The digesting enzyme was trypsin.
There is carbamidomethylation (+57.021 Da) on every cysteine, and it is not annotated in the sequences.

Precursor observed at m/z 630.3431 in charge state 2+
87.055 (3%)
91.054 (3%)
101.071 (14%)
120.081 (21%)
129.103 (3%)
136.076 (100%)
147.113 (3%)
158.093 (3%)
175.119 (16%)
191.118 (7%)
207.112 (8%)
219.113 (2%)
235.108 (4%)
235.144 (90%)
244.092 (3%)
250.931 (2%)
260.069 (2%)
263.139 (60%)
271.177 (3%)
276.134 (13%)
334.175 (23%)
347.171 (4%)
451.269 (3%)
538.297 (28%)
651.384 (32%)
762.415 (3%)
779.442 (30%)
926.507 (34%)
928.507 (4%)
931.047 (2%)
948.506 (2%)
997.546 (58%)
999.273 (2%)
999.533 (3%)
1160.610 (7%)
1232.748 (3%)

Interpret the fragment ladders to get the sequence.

The 2+ precursor ion, m/z 630.3431, has neutral mass 1258.672 Da.

y ladder, starting at 19.018 for water plus a proton, read from the C-terminus:
y1 175.119: +156.101 = R
y3 451.269: +276.150 = maybe L/I + Y; order not shown
y4 538.297: +87.028 = S
y5 651.384: +113.087 = L/I
y6 779.442: +128.058 = Q
y7 926.507: +147.065 = F
y8 997.546: +71.039 = A
y9 1160.610: +163.064 = Y
The gap from the last y ion to the whole peptide (MH+) is 99.07, which corresponds to V

b series from the N-terminal end, starting value H+ (1.007):
b2 263.139: +262.132 = maybe V + Y; order not shown
b3 334.175: +71.036 = A

So far the sequence reads VYAFQLS[gap 276.150]R, with masses in place of the unread parts. Read L as L or I.

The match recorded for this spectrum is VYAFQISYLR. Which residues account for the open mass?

YL weighs 276.147, for the gap of 276.150.
The whole peptide comes to 1258.671 Da, against 1258.672 measured.

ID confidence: very high, 99%
What each peak is:
- Q immonium, 101.071
- F immonium, 120.081
- Y immonium, 136.076
- y1-NH3, 158.093
- y1, 175.119
- AF-CO internal, 191.118
- YA-CO internal, 207.112
- AF internal, 219.113
- YA internal, 235.108
- a2, 235.144
- b2, 263.139
- y2-NH3, 271.177
- FQ internal, 276.134
- b3, 334.175
- AFQ internal, 347.171
- y3, 451.269
- y4, 538.297
- y5, 651.384
- y6-NH3, 762.415
- y6, 779.442
- y7, 926.507
- y8, 997.546
- y9, 1160.610